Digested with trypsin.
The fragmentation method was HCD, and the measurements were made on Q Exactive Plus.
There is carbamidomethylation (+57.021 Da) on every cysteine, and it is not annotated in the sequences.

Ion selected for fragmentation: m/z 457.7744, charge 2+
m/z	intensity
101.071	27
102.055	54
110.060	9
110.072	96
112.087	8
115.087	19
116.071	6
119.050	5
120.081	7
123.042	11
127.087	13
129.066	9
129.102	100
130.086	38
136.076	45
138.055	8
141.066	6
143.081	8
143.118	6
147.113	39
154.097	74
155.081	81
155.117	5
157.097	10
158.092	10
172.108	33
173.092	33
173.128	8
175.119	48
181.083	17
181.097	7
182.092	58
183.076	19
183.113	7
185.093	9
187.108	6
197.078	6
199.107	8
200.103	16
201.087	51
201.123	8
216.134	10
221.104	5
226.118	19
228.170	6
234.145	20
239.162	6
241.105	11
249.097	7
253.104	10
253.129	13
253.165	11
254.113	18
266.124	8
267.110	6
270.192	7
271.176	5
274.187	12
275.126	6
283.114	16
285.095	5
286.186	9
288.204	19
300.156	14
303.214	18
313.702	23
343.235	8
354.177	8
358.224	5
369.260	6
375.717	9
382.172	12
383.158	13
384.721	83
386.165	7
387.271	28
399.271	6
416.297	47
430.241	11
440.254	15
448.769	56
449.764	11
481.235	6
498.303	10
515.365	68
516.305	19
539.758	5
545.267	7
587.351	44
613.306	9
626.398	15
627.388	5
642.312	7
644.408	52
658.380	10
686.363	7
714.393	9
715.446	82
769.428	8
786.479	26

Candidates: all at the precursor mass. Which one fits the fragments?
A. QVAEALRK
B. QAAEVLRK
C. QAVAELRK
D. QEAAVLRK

Answer: B
Matched ions (b and y): 5 for A, 10 for B, 8 for C and 6 for D.

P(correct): 0.99
Interpreted peaks: 101.071 = a1, 102.055 = imm. E, 112.087 = imm. R-NH3, 129.102 = y1-H2O, 130.086 = y1-NH3, 147.113 = y1, 172.108 = a2, 182.092 = b2-H2O, 183.076 = b2-NH3, 200.103 = b2, 253.129 = b3-H2O, 254.113 = b3-NH3, 286.186 = y2-NH3, 300.156 = int. AEV, 303.214 = y2, 313.702 = y5-H2O++, 358.224 = y6++, 369.260 = int. VLR, 375.717 = b7-H2O++, 382.172 = b4-H2O, 383.158 = b4-NH3, 384.721 = b7++, 399.271 = y3-NH3, 416.297 = y3, 448.769 = p-H2O++, 481.235 = b5-H2O, 498.303 = int. EVLR, 515.365 = y4, 626.398 = y5-H2O, 627.388 = y5-NH3, 644.408 = y5, 715.446 = y6, 786.479 = y7